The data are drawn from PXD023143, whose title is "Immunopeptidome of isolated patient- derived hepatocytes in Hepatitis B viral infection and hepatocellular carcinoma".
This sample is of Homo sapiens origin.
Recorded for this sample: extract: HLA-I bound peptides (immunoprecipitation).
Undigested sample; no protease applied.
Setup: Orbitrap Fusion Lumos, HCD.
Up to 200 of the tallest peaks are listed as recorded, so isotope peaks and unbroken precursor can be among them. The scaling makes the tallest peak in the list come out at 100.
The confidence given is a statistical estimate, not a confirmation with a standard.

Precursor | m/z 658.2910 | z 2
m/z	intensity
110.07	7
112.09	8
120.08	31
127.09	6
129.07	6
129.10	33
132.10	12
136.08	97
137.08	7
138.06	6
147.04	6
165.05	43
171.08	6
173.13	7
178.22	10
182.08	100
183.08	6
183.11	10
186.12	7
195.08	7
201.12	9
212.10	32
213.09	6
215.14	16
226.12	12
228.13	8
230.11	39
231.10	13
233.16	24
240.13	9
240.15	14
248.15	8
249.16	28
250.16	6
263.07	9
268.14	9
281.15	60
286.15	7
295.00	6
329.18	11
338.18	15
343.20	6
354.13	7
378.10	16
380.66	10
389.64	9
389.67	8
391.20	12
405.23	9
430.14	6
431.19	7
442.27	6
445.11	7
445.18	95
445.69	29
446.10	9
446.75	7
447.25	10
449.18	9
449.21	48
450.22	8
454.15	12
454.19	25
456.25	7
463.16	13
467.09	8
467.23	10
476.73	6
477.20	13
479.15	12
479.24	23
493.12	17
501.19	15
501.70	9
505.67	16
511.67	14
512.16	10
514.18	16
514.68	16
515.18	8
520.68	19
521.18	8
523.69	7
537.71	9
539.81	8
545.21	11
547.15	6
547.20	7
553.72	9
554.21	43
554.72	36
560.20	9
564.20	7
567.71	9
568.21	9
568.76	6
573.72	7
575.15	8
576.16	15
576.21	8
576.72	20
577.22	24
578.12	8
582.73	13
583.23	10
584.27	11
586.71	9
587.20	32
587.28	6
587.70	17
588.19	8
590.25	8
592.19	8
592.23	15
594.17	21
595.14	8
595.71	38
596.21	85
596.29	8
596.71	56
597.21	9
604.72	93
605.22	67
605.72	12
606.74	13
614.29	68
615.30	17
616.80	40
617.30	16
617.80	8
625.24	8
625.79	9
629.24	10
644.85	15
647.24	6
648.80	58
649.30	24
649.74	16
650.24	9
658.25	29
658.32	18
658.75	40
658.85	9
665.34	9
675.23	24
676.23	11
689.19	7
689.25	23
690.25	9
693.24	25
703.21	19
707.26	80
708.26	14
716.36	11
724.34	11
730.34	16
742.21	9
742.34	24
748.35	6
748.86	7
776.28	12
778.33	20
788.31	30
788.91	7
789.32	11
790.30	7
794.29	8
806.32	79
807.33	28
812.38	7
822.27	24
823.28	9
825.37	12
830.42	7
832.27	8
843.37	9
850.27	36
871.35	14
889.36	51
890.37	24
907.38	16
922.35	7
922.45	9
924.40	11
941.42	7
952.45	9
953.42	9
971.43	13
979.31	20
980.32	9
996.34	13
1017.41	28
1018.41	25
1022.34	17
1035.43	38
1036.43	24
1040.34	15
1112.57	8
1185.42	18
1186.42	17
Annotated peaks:
182.08 → y1 +Y
281.15 → y2 +V
215.14 → b2 +LT
477.20 → b4 +DM[+15.9949]
592.23 → b5 +D
707.26 → b6 +D
806.32 → b7 +V
907.38 → b8 +T
1035.43 → b9 +Q
391.20 → y3-H2O
689.25 → b6-H2O
788.31 → b7-H2O
843.37 → b8-CH4SO
889.36 → b8-H2O
971.43 → b9-CH4SO
1017.41 → b9-H2O
778.33 → a7
329.18 → VTQ internal
378.10 → DM[+15.9949]D internal
479.15 → TDM[+15.9949]D internal
493.12 → DM[+15.9949]DD internal
136.08 → Imm-Y
137.08 → Imm-Y iso1
183.08 → y1 iso1
690.25 → b6-H2O iso1
708.26 → b6 iso1
789.32 → b7-H2O iso1
807.33 → b7 iso1
890.37 → b8-H2O iso1
1018.41 → b9-H2O iso1
1036.43 → b9 iso1
Peptide: LTDM[+15.9949]DDVTQVY - secure
PTMs: oxidation on M4; Precursor mass error: +1.9 ppm; Share of listed intensity explained: 25%; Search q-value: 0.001; Protein's organism: Homo sapiens; Precursor neutral mass: 1314.567 Da